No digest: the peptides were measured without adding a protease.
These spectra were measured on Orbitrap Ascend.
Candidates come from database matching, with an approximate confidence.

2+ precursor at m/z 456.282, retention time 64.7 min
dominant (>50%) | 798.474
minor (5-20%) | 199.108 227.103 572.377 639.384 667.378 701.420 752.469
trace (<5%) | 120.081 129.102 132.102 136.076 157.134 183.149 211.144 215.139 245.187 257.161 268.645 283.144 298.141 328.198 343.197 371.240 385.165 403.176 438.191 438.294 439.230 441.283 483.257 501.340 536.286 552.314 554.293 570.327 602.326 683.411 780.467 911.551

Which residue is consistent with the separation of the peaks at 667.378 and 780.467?
Subtraction gives 113.089, which matches the residue mass of leucine or isoleucine (L/I) (113.084).

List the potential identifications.
IPEAGKALL (confidence 98%)

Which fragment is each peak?
y1 (132.102), y2 (245.187), y5 (501.340), y6 (572.377), y7 (701.420), y8 (798.474), b2 (211.144), b7 (667.378), b8 (780.467), y7-H2O (683.411), a2 (183.149), a7 (639.384), a8 (752.469), int PE-CO (199.108), int PE (227.103), int AGK (257.161), int PEA (298.141), int AGKA (328.198), int PEAGK (483.257), int PEAGKA (554.293)

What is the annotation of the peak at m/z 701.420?
For m/z 701.420, the assignment is y7: the last 7 residues (EAGKALL), charge 1+.

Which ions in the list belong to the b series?
b2, b7 and b8.